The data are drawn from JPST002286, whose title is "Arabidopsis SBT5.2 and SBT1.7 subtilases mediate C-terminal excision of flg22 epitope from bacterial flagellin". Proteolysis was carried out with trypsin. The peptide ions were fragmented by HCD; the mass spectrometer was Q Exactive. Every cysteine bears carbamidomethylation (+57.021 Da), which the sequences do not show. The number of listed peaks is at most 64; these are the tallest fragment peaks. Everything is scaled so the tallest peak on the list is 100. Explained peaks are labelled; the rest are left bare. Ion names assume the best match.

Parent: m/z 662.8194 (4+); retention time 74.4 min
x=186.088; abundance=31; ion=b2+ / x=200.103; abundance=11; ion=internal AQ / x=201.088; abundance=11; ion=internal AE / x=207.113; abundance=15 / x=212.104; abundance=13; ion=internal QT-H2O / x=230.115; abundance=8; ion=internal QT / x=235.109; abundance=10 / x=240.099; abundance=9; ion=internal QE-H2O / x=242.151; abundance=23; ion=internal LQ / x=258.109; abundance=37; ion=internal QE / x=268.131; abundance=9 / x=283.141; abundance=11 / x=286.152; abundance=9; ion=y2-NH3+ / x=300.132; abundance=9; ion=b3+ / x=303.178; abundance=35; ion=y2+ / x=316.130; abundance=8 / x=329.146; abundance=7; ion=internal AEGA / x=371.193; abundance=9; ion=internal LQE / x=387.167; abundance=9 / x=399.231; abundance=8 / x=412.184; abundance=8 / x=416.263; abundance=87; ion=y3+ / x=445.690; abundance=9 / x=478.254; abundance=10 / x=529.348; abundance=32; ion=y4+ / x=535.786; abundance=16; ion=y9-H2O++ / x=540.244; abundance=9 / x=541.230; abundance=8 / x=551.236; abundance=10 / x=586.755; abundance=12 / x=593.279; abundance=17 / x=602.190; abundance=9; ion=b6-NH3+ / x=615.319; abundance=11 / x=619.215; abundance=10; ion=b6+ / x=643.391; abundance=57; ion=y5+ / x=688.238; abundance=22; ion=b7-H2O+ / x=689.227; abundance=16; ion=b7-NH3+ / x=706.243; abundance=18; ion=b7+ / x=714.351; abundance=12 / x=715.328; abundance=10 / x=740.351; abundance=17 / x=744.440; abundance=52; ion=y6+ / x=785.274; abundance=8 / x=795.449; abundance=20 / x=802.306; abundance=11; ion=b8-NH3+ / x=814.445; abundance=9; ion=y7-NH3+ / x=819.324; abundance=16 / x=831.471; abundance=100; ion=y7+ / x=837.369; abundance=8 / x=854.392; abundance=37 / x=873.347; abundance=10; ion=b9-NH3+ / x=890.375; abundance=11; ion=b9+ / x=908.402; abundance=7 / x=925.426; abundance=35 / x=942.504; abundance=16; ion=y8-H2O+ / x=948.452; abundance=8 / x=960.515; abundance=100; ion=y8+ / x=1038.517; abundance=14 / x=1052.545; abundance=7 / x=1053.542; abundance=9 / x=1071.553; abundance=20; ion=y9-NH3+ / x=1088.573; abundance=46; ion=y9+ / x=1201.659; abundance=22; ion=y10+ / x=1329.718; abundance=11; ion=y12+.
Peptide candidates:
- NANDGM(ox)SLAQTAEGALQESTNILQR | 99%
PTMs: oxidation on M6
Elemental formula: C106H178N34O43S
Error: -0.9 ppm
Share of listed intensity explained: 70%
Source protein: Flagellin (fliC, Q884Y7)
Position in protein: 67-91
Observed mass: 2647.248 Da
Residues the ladder does not order: N1-A2, D4-M6, L8-A9, Q10-E13, G14-A15, Q24-R25